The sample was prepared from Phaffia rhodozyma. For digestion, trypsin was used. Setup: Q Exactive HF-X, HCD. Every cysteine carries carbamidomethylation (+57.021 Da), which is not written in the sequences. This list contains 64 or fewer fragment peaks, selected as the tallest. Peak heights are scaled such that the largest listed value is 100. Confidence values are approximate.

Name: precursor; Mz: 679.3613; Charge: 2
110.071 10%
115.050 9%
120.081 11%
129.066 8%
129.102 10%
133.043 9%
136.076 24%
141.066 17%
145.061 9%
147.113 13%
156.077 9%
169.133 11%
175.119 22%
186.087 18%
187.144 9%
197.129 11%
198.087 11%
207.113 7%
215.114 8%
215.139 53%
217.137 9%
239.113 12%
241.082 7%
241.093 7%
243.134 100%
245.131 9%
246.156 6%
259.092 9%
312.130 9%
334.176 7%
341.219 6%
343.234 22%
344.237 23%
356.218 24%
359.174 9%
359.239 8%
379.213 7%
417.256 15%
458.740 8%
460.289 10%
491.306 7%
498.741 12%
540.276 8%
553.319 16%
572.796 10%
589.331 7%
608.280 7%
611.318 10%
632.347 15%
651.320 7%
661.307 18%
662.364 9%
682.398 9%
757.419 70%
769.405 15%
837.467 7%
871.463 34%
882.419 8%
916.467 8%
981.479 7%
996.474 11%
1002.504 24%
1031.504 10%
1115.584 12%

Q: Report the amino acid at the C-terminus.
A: It is lysine (K).

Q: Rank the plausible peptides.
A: IEIMNPAEK[+114.0429]AK
Conf.: high, 99%

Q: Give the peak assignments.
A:
* 129.10 = y1-H2O
* 147.11 = y1
* 215.14 = a2
* 243.13 = b2
* 356.22 = b3
* 359.17 = internal IMN
* 379.21 = y6^2+
* 460.29 = y3
* 540.28 = internal PAEK[+114.0429]
* 589.33 = y4
* 611.32 = internal PAEK[+114.0429]A
* 757.42 = y6
* 871.46 = y7
* 1002.50 = y8
* 1115.58 = y9

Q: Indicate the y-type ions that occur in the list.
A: y1, y3, y4, y6, y7, y8 and y9.